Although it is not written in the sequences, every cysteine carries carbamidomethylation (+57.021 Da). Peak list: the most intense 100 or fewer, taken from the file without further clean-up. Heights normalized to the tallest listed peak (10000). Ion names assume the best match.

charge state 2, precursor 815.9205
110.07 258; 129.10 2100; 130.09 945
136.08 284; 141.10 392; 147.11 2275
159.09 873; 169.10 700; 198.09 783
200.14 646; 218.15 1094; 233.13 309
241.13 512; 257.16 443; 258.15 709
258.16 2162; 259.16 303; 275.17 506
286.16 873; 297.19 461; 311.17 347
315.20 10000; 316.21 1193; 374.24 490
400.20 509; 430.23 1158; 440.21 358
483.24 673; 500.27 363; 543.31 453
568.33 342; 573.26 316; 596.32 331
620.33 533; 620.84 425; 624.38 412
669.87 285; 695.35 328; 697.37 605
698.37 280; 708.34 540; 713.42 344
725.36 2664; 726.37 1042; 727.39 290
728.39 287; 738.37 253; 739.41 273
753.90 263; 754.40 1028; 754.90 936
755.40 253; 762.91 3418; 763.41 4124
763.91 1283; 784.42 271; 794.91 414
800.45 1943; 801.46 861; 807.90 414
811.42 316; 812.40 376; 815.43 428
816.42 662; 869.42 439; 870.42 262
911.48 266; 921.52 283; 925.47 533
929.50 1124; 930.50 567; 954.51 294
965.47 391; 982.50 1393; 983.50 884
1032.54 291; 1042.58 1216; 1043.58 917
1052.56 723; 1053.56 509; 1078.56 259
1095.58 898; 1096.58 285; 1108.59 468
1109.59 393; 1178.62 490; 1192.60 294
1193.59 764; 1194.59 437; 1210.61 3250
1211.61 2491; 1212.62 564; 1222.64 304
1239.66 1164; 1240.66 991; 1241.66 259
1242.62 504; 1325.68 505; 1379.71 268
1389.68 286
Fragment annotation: y1 +K = 147.11, y2 +A = 218.15, y3 +P = 315.20, y4 +D = 430.23, y5 +I = 543.31, y7 +GI = 713.42, y8 +S = 800.45, y9 +E = 929.50, y10 +I = 1042.58, y1-H2O = 129.10, y1-NH3 = 130.09, y2-H2O = 200.14, y3-H2O = 297.19, y9-H2O = 911.48, y12-CH4SO = 1239.66, internal SGI = 258.15, immonium W = 159.09, y3 13C = 316.21, y8 13C = 801.46, y9 13C = 930.50, y10 13C = 1043.58, y12-CH4SO 13C = 1240.66, y12-CH4SO 13C2 = 1241.66
Top hit: [+42.0106]-WVNM[+15.9949]IESGIIDPAK, likely, 65%; or [+42.0106]-W[+15.9949]VNMIESGIIDPAK, long shot, 25%
Positional isomers that this scan does not fully resolve.

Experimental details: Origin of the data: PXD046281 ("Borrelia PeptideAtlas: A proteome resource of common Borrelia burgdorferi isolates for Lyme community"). Species: Borreliella burgdorferi. Experimental condition: run type: fraction series; strain: B31-5A4; extract: total proteome, high pH reversed-phase fractionation; fraction: fraction 5.